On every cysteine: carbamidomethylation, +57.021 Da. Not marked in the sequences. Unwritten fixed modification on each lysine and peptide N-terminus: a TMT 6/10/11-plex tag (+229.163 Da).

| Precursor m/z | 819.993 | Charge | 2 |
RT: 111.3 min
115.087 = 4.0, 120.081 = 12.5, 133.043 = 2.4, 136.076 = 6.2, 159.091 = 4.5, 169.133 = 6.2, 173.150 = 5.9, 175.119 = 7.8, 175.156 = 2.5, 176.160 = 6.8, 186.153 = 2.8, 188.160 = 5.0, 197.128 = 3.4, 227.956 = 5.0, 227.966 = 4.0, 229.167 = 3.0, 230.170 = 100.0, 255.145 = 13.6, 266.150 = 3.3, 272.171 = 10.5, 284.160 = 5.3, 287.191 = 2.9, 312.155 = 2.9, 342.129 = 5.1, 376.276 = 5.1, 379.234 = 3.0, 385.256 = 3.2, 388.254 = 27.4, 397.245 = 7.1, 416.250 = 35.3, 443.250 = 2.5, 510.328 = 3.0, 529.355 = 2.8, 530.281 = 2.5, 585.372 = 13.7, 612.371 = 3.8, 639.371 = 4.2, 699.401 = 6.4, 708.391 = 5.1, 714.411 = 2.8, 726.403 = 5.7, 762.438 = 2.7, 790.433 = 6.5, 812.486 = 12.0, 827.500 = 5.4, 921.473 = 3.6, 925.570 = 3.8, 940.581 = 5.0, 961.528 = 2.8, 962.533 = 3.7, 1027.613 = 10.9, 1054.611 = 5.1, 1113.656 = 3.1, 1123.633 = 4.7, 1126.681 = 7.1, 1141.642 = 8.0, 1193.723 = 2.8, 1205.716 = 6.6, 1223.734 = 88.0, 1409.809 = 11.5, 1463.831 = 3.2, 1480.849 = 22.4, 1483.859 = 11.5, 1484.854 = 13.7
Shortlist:
#1 WPVSLLESILPR	99%
Mods: only the fixed ones; Elemental formula: C75[13C]4H128N17[15N]O19; Calculated mass: 1637.9708 Da; Protein match: Glycogen phosphorylase (Glyp, Q9XTL9); Protein positions: 388-399; Taxon: Drosophila melanogaster; Observed mass: 1637.971 Da; Order taken from the database: none
Matched peaks: [(159.091, "immonium W"), (169.133, "int. PV-CO"), (175.119, "y1"), (197.128, "int. PV"), (230.170, "intact tag"), (255.145, "y2-NH3"), (266.150, "int. PVS-H2O"), (272.171, "y2"), (284.160, "int. PVS"), (385.256, "y3"), (388.254, "a1"), (397.245, "int. PVSL"), (416.250, "b1"), (443.250, "int. SLLE"), (510.328, "int. PVSLL"), (585.372, "y5"), (612.371, "b3"), (639.371, "int. PVSLLE"), (699.401, "b4"), (714.411, "y6"), (812.486, "b5"), (827.500, "y7"), (925.570, "b6"), (940.581, "y8"), (1027.613, "y9"), (1054.611, "b7"), (1113.656, "a8"), (1123.633, "b8-H2O"), (1126.681, "y10"), (1141.642, "b8"), (1205.716, "y11-H2O"), (1223.734, "y11")]

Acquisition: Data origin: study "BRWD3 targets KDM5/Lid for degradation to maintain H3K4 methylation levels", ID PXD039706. The sample originates from Drosophila melanogaster. Experimental condition: material: embryos; time: 18-24 h after egg laying; extract: anti-HA immunoprecipitation; mixed conditions: BRWD3-HA IP and Oregon-R control IP, 3 replicates each. Cleaved with trypsin. Data were collected with HCD fragmentation on Orbitrap Fusion.